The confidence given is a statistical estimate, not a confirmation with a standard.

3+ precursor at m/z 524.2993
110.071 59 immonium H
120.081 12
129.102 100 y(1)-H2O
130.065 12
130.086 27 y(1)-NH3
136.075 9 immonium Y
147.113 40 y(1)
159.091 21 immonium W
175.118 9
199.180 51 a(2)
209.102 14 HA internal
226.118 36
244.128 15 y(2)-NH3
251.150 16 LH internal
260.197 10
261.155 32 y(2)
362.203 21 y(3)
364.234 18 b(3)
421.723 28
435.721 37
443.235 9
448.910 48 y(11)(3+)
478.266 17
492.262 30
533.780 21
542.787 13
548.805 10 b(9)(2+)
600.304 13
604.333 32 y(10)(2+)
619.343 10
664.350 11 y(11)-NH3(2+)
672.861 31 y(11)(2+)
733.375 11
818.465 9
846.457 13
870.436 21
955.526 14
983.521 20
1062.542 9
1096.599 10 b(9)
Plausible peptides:
1) LLHAVRGYWLTNK | very strong
PTMs: none | Matched intensity: 62% | Cleavages seen: 6 of 12 | Residues the ladder does not order: A4-W9

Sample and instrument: Conditions of this sample: run type: standard. Fragmentation mode: HCD. Sample: chemically synthesised peptides.